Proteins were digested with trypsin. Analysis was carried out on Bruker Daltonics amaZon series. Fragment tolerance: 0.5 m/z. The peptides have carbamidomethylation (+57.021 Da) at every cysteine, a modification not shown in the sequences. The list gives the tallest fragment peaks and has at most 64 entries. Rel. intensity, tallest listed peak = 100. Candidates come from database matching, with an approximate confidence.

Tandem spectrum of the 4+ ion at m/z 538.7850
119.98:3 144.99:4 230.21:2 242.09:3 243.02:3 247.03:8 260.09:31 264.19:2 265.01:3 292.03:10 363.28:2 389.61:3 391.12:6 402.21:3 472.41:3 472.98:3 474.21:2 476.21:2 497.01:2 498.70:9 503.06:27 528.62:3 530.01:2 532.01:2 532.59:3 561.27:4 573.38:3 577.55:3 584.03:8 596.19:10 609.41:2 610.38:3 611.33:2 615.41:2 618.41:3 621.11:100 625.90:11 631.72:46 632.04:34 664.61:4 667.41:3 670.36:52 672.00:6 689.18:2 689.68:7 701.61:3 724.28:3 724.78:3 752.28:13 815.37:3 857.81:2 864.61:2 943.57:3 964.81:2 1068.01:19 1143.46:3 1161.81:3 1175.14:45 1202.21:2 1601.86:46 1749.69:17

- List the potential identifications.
  - SGFVTEELKDILDSDKDIK 99%

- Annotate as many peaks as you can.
  260.09 (y2); 503.06 (y4); 670.36 (y17^3); 144.99 (b2); 292.03 (b3); 391.12 (b4); 247.03 (b5^2); 610.38 (b11^2); 724.78 (b13^2); 631.72 (b17^3); 242.09 (y2-H2O); 1143.46 (y10-H2O); 264.19 (a3); 621.11 (b6 or y16^3); 625.90 (b17-H2O^3 or b17-NH3^3); 119.98 (immonium F)

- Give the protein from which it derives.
  Oxidoreductase domain-containing protein (dnm_073740, A0A975BTD4), residues 165 to 183.

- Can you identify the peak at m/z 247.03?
  m/z 247.03 is assigned as b5^2, that is, the first 5 residues (SGFVT), charge 2+.

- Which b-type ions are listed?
  b2, b3, b4, b5, b11, b13 and b17.